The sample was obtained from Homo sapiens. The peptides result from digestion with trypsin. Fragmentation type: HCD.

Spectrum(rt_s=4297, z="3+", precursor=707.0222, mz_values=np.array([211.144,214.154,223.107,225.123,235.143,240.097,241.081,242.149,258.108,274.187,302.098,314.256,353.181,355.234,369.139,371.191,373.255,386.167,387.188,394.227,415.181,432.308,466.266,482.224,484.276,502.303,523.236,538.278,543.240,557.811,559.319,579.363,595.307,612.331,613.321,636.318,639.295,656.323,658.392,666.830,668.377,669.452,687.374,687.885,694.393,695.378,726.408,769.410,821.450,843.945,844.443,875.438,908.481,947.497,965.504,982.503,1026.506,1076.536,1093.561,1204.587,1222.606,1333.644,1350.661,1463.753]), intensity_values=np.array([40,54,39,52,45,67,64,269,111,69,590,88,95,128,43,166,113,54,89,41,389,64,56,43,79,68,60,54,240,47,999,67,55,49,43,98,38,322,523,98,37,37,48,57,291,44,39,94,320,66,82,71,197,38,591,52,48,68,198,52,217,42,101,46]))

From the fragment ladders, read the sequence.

Given a precursor m/z of 707.0222 and a charge of 3+, the neutral mass equals 2118.045 Da.

y ladder (C-terminus first), start = water + proton (19.018):
y2 274.187: +255.169 = a gap that may be R + V (this step gives no order)
y3 373.255: +99.068 = V
y? 559.319: +186.064 = a gap that may be W, or A + D, or E + G (this step gives no order)
y? 658.392: +99.073 = V
y? 821.450: +163.058 = Y
y? 908.481: +87.031 = S
y? 965.504: +57.023 = G
y? 1093.561: +128.057 = Q
y? 1222.606: +129.045 = E
y? 1350.661: +128.055 = Q
y? 1463.753: +113.092 = L/I
How far from the last y ion to MH+? 655.30 = unidentified residues

Beginning at a proton (1.007), read the b ions from the N-terminus:
b2 302.098: +301.091 = a gap that may be D + W (this step gives no order)
b3 415.181: +113.083 = L/I
b4 543.240: +128.059 = Q
b5 656.323: +113.083 = L/I
b6 769.410: +113.087 = L/I
b8 1026.506: +257.096 = a gap that may be C(+57.02) + P, or E + Q (this step gives no order)

Partial sequence: <gap 301.091>LQLLQEQGSYV<gap 186.064>V<gap 255.169>. Any L could be I.

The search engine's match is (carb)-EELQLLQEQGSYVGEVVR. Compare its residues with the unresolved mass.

The gap of 301.091 is (carb)-EE, calculated 301.091.
The gap of 186.064 is GE, calculated 186.064.
The gap of 255.169 is VR, calculated 255.170.
Calculated mass 2118.059 Da; observed 2118.045 Da.

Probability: 0.99
Peak identities: y2+ +VR (274.187), y3+ +V (373.255), y5+ +GE (559.319), y6+ +V (658.392), y7+ +Y (821.450), y8+ +S (908.481), y9+ +G (965.504), y10+ +Q (1093.561), y11+ +E (1222.606), y12+ +Q (1350.661), y13+ +L (1463.753), b2+ +(carb)-EE (302.098), b3+ +L (415.181), b4+ +Q (543.240), b5+ +L (656.323), b6+ +L (769.410), b8+ +QE (1026.506), y9-H2O+ (947.497), y10-NH3+ (1076.536), y10-H2O++ (538.278), y11-H2O+ (1204.587), y12-NH3+ (1333.644), y12-H2O++ (666.830), y15-H2O++ (843.945), b5-NH3+ (639.295), a3+ (387.188), internal-LQ-CO (214.154), internal-QE-H2O (240.097), internal-LQ (242.149), internal-QE (258.108), internal-ELQ-H2O (353.181), internal-LQL (355.234), internal-ELQ (371.191), internal-QEQ (386.167), internal-ELQL (484.276), y15-H2O++ M+1 (844.443)